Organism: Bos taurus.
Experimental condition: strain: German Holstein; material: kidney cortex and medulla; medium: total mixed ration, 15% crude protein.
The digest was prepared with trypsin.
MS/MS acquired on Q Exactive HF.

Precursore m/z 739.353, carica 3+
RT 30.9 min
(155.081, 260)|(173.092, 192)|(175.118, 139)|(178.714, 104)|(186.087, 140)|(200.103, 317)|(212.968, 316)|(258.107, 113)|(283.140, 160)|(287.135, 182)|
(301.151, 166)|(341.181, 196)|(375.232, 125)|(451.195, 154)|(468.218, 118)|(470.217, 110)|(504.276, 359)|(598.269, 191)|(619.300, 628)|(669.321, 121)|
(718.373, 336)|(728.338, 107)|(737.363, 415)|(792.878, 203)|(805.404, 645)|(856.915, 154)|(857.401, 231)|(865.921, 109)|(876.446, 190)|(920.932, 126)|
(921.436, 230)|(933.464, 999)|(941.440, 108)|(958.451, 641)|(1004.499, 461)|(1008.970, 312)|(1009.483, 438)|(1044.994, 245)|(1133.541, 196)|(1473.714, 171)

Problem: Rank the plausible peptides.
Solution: GAATGQQEPDKEAGASVDEVTR
Estimated confidence: high, 99%
Alternative assignments: none in contention

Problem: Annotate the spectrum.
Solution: y1 175.118, y3 375.232, y4 504.276, y5 619.300, y6 718.373, y7 805.404, y8 876.446, y9 933.464, y10 1004.499, y11 1133.541, y14 1473.714, y14(2+) 737.363, y16(2+) 865.921, y18(2+) 958.451, y19(2+) 1008.970, b3 200.103, b4 301.151, y15-18(2+) 792.878, y16-18(2+) 856.915, y16-17(2+) 857.401, y17-18(2+) 920.932, y17-17(2+) 921.436, b4-18 283.140, b6-18 468.218, b12-17(2+) 598.269, int(AT-18) 155.081, int(AT) 173.092, int(GQ) 186.087, int(QE) 258.107, int(TGQ) 287.135, int(PDK) 341.181

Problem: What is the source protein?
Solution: Methionine aminopeptidase 2 (METAP2, Q3ZC89), residues 47 to 68.

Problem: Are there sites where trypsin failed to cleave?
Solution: Total missed: 1 (after K11).

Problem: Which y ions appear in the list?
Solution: y1, y3, y4, y5, y6, y7, y8, y9, y10, y11, y14, y16, y18 and y19.

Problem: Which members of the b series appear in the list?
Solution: b3 and b4.